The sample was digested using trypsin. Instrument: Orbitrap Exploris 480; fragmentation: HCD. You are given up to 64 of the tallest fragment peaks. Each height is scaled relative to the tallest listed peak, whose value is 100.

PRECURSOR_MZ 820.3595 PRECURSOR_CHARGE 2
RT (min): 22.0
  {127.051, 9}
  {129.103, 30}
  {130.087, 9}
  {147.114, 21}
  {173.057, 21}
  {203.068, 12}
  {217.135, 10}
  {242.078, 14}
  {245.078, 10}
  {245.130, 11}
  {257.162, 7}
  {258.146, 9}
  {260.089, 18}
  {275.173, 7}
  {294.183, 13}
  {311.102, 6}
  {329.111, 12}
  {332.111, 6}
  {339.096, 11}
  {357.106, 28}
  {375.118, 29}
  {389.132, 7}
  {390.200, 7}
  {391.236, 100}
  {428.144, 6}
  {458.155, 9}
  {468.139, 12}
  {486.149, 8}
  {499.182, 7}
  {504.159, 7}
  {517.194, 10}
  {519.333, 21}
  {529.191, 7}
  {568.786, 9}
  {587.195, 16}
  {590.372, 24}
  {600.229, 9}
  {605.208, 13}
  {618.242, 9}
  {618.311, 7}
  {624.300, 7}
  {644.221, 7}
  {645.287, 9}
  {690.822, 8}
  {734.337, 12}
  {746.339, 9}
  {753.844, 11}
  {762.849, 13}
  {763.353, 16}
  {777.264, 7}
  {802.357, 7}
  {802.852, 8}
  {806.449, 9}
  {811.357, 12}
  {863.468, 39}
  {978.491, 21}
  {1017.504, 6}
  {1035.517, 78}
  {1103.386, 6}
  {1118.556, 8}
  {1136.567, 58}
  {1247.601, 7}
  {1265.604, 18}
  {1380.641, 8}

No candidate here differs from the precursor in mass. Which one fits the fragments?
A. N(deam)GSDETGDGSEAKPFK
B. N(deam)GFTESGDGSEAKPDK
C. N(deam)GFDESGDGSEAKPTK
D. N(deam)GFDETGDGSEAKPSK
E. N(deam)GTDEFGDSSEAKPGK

Answer: A, N(deam)GSDETGDGSEAKPFK. b and y ions matched: 22 for A, 4 for B, 4 for C, 4 for D and 5 for E.

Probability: 0.99
Peak labels: 129.10: y1-H2O; 130.09: y1-NH3; 147.11: y1; 173.06: b2; 203.07: internal SD; 217.14: internal PF-CO; 242.08: b3-H2O; 245.08: internal DE; 245.13: internal PF; 260.09: b3; 294.18: y2; 332.11: internal SDE; 357.11: b4-H2O; 375.12: b4; 389.13: internal GSDE; 391.24: y3; 486.15: b5-H2O; 504.16: b5; 519.33: y4; 568.79: y11++; 587.20: b6-H2O; 590.37: y5; 605.21: b6; 624.30: y12-H2O++; 644.22: b7-H2O; 690.82: y13++; 734.34: y14++; 753.84: y15-H2O++; 762.85: y15++; 763.35: y15++ isotope; 777.26: b8; 806.45: y7; 811.36: precursor-H2O++; 863.47: y8; 978.49: y9; 1017.50: y10-H2O; 1035.52: y10; 1103.39: b12-H2O; 1118.56: y11-H2O; 1136.57: y11; 1247.60: y12-H2O; 1265.60: y12; 1380.64: y13